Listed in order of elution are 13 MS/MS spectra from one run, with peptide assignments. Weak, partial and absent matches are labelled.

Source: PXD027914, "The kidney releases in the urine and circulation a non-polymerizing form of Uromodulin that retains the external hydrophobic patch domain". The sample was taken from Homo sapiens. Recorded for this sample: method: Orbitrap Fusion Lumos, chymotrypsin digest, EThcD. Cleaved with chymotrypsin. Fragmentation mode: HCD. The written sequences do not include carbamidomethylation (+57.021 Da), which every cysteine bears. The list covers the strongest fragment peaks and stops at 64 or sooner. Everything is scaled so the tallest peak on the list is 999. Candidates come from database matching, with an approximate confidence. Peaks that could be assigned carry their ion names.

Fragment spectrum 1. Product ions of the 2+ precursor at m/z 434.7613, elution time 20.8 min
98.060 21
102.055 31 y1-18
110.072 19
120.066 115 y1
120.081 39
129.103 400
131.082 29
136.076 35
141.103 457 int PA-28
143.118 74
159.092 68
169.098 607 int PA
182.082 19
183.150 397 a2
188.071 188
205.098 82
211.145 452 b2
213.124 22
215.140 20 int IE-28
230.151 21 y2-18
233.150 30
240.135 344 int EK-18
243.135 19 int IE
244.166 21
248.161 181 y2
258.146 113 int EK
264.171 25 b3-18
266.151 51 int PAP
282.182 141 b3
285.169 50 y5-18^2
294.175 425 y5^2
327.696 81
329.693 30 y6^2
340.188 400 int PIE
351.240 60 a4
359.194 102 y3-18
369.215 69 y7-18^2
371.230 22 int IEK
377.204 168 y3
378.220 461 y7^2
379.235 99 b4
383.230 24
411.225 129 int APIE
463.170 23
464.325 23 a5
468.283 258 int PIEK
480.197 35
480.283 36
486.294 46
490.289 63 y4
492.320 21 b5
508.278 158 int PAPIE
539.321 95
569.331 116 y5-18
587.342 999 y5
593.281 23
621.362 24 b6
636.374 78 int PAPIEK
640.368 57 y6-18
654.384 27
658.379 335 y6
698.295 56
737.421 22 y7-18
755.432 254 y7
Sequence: LPAPIEKT, probable, 90%
Formula: C40H69N9O12
Error: +1.7 ppm
Matched intensity: 83%
Backbone bonds with an ion: 7 of 7
Precursor neutral mass: 867.508 Da
Order not shown by the fragments: none

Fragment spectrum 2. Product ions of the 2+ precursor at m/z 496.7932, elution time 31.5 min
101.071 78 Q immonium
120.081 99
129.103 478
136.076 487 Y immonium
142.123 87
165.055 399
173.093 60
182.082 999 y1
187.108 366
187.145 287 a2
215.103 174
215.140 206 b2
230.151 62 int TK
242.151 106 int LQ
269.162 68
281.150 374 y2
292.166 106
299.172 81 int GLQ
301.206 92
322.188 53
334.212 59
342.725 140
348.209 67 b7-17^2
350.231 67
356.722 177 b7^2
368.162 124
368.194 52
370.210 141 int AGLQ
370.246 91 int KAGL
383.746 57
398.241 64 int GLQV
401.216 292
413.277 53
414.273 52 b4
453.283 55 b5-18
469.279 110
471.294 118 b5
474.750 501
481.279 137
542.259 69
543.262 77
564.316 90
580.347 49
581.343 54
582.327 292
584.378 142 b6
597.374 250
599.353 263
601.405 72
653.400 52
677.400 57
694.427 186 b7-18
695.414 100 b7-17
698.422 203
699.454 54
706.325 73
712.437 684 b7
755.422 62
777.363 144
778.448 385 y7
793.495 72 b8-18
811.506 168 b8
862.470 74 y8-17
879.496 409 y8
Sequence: ITKAGLQVY, secure, 98%
Formula: C46H77N11O13
Error: +1.6 ppm
Matched intensity: 51%
Backbone bonds with an ion: 7 of 8
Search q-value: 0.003
Precursor neutral mass: 991.572 Da
Order not shown by the fragments: K3-A4

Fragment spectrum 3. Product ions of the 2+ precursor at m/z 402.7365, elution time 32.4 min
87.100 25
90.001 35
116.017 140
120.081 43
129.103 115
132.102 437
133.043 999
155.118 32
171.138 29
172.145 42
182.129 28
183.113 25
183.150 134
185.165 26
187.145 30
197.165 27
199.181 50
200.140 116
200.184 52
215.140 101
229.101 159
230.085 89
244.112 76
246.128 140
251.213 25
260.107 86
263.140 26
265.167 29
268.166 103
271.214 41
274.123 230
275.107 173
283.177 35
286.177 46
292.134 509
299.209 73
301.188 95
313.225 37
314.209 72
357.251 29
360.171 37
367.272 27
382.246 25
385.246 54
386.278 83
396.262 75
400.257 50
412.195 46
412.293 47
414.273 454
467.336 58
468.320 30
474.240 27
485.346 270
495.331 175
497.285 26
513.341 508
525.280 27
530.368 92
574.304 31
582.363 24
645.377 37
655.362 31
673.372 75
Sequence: unidentified
Precursor neutral mass: 803.458 Da

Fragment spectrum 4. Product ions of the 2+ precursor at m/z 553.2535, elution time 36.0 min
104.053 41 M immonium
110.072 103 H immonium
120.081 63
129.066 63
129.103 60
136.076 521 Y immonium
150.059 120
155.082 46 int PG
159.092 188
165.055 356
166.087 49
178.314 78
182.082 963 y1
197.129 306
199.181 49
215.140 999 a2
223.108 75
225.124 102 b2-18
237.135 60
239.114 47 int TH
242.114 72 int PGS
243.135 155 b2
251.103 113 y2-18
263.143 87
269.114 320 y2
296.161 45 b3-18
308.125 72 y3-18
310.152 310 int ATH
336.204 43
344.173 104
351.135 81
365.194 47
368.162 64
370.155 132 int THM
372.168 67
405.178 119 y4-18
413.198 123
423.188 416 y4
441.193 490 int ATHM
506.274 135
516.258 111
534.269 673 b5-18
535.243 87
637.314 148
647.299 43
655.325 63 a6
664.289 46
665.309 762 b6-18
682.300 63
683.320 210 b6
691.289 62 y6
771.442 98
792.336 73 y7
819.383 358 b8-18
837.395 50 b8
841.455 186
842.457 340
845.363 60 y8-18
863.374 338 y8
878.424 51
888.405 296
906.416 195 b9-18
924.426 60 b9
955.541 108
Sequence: EIATHMPGSY, probable, 95%
Formula: C48H72N12O16S
Error: +1.3 ppm
Matched intensity: 68%
Backbone bonds with an ion: 6 of 9
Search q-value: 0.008
Precursor neutral mass: 1104.492 Da
Order not shown by the fragments: E1-I2, H5-M6, P7-G8

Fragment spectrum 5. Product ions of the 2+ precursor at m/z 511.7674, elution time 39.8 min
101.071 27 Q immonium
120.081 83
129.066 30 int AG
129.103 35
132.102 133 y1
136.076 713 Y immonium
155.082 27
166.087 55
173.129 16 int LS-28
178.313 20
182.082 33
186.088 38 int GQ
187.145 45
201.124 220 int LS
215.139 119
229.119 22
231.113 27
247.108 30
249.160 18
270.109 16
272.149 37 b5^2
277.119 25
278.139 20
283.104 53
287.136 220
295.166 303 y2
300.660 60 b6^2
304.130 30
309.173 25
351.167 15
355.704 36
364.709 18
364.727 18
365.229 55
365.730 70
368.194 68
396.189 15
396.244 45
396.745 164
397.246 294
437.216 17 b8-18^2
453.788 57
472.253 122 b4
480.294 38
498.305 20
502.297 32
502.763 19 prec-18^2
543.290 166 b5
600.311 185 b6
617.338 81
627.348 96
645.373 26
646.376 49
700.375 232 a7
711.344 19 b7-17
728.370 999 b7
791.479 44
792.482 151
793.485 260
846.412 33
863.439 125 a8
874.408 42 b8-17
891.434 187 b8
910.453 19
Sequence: RLSDAGQYL, probable, 85%
Formula: C44H71N13O15
Error: +1.0 ppm
Matched intensity: 59%
Backbone bonds with an ion: 5 of 8
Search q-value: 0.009
Precursor neutral mass: 1021.520 Da
Order not shown by the fragments: R1-D4

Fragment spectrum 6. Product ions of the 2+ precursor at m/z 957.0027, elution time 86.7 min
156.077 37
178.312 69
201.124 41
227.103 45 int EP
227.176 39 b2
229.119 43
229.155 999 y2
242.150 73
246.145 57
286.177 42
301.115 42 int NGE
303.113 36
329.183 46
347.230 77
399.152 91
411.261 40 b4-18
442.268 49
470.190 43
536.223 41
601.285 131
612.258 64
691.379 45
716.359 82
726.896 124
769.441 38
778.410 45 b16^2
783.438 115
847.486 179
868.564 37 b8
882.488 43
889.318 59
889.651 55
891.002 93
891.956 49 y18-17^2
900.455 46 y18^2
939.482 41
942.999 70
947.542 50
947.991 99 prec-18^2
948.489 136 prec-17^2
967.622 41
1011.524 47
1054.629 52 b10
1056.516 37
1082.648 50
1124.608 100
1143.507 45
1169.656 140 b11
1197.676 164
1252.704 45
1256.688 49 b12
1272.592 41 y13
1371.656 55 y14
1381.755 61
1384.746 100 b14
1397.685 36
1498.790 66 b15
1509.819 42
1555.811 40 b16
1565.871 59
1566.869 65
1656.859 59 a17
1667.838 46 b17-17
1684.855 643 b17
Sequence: LLTTIVARDADSGANGEPL, secure, 99%
Formula: C81H137N23O30
Error: +0.4 ppm
Matched intensity: 51%
Backbone bonds with an ion: 12 of 18
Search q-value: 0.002
Precursor neutral mass: 1911.991 Da
Order not shown by the fragments: T3-I5, A7-R8, D9-A10, G13-A14, P18-L19

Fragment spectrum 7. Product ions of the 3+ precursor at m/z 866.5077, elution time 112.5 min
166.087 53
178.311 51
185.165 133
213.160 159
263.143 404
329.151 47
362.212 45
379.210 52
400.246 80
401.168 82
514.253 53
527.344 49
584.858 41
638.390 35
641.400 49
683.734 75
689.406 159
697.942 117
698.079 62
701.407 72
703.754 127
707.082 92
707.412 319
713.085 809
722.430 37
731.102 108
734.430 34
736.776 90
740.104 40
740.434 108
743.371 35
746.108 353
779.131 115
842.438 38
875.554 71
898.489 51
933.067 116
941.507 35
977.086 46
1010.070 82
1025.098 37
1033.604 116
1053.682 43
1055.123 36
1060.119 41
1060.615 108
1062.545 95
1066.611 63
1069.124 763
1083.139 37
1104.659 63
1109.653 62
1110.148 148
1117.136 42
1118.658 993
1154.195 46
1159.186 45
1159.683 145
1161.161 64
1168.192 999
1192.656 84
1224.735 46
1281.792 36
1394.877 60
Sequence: unknown
Precursor neutral mass: 2596.501 Da

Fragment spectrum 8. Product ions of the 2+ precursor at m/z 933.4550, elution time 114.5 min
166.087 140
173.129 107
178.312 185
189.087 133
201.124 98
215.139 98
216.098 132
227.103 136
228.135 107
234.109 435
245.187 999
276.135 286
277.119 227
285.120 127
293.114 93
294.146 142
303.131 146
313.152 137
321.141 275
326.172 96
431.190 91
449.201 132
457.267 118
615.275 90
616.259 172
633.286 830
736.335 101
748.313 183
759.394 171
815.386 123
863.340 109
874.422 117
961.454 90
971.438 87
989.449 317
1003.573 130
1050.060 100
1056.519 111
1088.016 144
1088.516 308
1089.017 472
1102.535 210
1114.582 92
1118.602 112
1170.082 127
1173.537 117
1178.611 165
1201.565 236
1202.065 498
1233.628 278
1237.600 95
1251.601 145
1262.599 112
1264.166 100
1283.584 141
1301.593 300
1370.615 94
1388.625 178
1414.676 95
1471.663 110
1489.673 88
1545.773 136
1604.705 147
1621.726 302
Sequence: unassigned
Precursor neutral mass: 1864.895 Da

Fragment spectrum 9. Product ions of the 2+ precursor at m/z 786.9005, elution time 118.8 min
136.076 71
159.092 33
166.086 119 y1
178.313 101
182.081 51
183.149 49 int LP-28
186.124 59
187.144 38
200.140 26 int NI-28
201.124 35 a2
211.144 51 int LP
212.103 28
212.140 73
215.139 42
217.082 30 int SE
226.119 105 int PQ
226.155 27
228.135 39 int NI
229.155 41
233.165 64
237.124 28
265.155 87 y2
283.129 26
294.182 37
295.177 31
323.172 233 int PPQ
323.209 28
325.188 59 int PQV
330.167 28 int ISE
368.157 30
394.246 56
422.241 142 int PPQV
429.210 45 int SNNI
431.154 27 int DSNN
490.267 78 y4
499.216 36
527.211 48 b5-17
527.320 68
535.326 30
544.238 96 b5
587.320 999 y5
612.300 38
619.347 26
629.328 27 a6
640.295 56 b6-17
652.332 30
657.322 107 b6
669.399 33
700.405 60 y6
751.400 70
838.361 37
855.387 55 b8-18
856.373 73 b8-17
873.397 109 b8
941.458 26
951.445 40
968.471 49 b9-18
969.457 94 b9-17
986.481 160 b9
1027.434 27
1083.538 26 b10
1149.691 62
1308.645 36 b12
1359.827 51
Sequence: LDSNNISELPPQVF, secure, 99%
Formula: C70H109N17O24
Error: +2.1 ppm
Matched intensity: 69%
Backbone bonds with an ion: 7 of 13
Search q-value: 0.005
Precursor neutral mass: 1571.786 Da
Order not shown by the fragments: L1-N5, S7-E8, P11-Q12

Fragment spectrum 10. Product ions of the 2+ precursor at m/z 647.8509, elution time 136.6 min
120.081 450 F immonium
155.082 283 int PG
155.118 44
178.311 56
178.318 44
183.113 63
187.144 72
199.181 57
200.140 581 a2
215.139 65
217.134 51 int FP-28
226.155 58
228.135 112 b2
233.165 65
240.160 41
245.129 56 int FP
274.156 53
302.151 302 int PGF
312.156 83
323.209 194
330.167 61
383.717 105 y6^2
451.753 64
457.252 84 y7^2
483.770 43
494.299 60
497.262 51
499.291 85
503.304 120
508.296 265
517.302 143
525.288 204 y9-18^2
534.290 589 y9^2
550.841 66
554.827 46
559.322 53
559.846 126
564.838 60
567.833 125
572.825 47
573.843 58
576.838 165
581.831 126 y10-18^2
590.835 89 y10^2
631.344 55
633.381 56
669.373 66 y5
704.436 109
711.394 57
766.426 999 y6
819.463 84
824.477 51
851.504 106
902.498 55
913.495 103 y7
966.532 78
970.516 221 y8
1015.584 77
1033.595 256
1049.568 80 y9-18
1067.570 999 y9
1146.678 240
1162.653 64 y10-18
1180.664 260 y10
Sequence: NIPGFPTVRFF, secure, 98%
Formula: C64H91N15O14
Error: +0.2 ppm
Matched intensity: 61%
Backbone bonds with an ion: 6 of 10
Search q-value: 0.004
Precursor neutral mass: 1293.687 Da
Order not shown by the fragments: T7-F11

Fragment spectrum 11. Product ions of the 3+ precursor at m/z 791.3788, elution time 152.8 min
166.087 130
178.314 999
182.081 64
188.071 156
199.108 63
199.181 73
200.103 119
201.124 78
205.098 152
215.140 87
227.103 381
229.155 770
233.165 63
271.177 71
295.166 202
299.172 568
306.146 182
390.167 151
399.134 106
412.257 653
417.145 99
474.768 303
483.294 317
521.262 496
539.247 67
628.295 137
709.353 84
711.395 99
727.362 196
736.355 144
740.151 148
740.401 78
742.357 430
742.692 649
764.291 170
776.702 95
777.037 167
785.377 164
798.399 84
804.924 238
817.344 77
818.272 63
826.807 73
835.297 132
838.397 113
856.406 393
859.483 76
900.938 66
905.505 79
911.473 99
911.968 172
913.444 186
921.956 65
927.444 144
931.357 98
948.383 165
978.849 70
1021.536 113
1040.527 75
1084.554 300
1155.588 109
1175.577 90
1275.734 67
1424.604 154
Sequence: no peptide assigned
Precursor neutral mass: 2371.115 Da

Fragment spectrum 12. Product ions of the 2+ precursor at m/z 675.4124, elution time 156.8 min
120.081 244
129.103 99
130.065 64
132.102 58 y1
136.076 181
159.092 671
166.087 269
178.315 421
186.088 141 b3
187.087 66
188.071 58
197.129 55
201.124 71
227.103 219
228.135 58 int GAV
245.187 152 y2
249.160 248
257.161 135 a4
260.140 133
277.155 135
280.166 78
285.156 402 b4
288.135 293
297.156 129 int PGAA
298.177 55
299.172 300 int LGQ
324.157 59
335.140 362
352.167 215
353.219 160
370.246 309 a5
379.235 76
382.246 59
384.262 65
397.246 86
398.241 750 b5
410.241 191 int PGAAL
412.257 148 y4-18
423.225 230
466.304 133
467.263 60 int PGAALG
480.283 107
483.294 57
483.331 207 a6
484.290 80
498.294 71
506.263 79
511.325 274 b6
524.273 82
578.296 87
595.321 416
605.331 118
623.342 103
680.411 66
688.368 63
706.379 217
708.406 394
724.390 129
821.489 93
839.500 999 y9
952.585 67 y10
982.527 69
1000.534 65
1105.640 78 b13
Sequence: GGAVLIPGAALGQIL, probable, 90%
Formula: C62H108N16O17
Error: +1.8 ppm
Matched intensity: 39%
Backbone bonds with an ion: 6 of 14
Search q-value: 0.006
Precursor neutral mass: 1348.810 Da
Order not shown by the fragments: G1-A3, P7-Q13

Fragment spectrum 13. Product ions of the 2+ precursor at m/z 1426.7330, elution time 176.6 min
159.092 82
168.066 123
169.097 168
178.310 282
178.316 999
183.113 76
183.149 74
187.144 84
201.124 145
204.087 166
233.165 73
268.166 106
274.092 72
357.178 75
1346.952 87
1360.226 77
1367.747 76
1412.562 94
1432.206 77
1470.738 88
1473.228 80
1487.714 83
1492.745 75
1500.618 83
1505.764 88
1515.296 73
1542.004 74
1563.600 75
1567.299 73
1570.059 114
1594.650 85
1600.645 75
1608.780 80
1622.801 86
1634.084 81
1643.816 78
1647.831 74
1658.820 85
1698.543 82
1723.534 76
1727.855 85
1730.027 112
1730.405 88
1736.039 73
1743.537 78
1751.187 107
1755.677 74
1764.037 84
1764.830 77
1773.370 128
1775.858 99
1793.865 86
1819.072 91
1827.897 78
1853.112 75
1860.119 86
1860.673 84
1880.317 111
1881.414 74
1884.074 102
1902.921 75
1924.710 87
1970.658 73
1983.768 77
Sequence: no peptide assigned
Precursor neutral mass: 2851.451 Da